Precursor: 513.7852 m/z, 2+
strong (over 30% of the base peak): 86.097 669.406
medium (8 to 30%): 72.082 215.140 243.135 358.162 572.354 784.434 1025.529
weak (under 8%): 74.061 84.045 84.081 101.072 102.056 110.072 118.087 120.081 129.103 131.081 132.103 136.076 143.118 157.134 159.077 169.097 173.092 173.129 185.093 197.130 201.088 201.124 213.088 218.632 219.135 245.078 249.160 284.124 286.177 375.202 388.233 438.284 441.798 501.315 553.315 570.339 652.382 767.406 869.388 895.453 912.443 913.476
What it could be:
1. LEDPAIRNV: 0.99
Modified residues: none | Formula: C44H75N13O15 | Monoisotopic mass: 1025.5506 Da | Precursor mass error: +5.1 ppm | Backbone bonds with an ion: 7 of 8 | Protein match: Exosome complex exonuclease RRP44 (DIS3, Q9Y2L1) | Organism: Homo sapiens | Residues whose order the peaks leave open: R7-N8
Fragment annotation:
118.087: y1
388.233: y3
501.315: y4
572.354: y5
669.406: y6
784.434: y7
913.476: y8
243.135: b2
358.162: b3
652.382: y6-NH3
767.406: y7-NH3
215.140: a2
169.097: int PA
185.093: int DP-CO
213.088: int DP
245.078: int ED
284.124: int DPA
438.284: int PAIR
72.082: immonium V
84.045: immonium E-H2O
86.097: immonium L/I
102.056: immonium E

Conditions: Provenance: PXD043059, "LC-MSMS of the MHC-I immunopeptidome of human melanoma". Sample source (organism): Homo sapiens. The sample: extract: MHC class I immunoprecipitated peptides. Digestion enzyme: none used. The instrument in this experiment was orbitrap.